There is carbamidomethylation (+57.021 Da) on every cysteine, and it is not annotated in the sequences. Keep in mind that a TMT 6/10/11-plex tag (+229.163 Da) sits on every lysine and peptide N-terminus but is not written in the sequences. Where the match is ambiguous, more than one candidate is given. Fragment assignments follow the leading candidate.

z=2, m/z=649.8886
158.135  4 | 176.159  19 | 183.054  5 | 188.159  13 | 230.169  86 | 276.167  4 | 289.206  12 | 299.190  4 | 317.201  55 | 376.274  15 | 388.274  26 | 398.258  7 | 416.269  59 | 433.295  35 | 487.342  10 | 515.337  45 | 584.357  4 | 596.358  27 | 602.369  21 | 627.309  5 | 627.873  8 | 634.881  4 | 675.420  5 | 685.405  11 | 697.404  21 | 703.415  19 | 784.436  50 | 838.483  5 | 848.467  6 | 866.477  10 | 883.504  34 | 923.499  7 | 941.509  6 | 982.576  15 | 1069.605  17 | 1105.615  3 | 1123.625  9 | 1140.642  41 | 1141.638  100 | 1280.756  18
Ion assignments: {"tag ion": 230.169, "a1": 289.206, "b1": 317.201, "y1": 376.274, "a2": 388.274, "b2-H2O": 398.258, "b2": 416.269, "y2": 433.295, "a3": 487.342, "b3": 515.337, "b4-H2O": 584.357, "y3": 596.358, "b4": 602.369, "a5": 675.420, "b5-H2O": 685.405, "y4": 697.404, "b5": 703.415, "y5": 784.436, "a6": 838.483, "b6-H2O": 848.467, "b6": 866.477, "y6": 883.504, "b7": 923.499, "y7": 982.576}
Suggested sequence: SVVSTYGK
Confidence in the match: 0.99
Mods: only the fixed ones; Formula: C53[13C]8H101N11[15N]2O17; Monoisotopic mass: 1297.7647 Da; Error: -1.6 ppm; Share of listed intensity explained: 69%; Backbone bonds with an ion: 7 of 7; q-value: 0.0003; From protein: VWFA domain-containing protein (NEMVEDRAFT_v1g207953, A7S7E3); Residues: 8556-8563; Species: Nematostella vectensis; Observed mass: 1297.763 Da; Residues whose order the peaks leave open: none

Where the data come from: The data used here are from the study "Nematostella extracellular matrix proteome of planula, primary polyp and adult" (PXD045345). Origin (species): Nematostella vectensis. The sample: material: decellularized mesoglea (extracellular matrix). The digestion used trypsin. These spectra were measured on Q Exactive.